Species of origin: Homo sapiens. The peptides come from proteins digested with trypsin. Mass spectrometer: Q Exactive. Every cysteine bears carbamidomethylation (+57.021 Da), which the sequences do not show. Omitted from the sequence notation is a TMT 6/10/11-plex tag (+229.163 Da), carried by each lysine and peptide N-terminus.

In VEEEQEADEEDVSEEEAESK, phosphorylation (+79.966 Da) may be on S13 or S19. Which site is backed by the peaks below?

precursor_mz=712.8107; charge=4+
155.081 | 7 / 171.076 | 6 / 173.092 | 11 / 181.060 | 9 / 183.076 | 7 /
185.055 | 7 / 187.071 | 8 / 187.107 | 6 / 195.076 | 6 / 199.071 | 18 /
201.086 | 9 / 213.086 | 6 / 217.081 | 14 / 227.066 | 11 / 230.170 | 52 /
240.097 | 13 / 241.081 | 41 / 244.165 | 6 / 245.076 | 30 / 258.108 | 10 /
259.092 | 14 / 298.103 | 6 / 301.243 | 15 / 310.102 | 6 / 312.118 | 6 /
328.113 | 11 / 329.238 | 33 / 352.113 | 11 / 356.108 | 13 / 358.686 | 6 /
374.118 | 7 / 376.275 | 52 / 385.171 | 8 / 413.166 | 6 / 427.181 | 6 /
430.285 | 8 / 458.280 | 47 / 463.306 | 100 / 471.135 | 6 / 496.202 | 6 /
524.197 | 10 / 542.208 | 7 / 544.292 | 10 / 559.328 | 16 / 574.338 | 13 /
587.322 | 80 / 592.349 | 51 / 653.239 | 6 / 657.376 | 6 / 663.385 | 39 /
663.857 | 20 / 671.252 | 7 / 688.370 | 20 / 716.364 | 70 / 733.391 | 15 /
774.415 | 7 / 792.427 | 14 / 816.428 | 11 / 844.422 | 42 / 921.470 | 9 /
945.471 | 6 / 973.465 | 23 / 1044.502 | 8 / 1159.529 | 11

The assignment to S13 agrees with y2 at 463.306, y3 at 592.349 and y4 at 663.385, while the assignment to S19 does not. The site turns out to be S13: VEEEQEADEEDVS[Phospho]EEEAESK.

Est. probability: 99%
Labelled peaks: 173.09 -> int EA-28, 183.08 -> int EA-18, 187.07 -> int AD, 199.07 -> int ES-18, 201.09 -> int EA, 217.08 -> int ES, 227.07 -> int DE-18, 230.17 -> intact tag, 240.10 -> int EQ-18, 241.08 -> int EE-18, 245.08 -> int DE, 258.11 -> int EQ, 259.09 -> int EE, 301.24 -> a1, 329.24 -> b1, 356.11 -> int DEE-18, 374.12 -> int DEE, 376.28 -> y1, 430.29 -> a2, 458.28 -> b2, 463.31 -> y2, 559.33 -> a3, 574.34 -> y3-18, 587.32 -> b3, 592.35 -> y3, 663.39 -> y4, 688.37 -> a4, 716.36 -> b4, 774.42 -> y5-18, 792.43 -> y5, 816.43 -> a5, 844.42 -> b5, 921.47 -> y6, 945.47 -> a6, 973.47 -> b6, 1044.50 -> b7, 1159.53 -> b8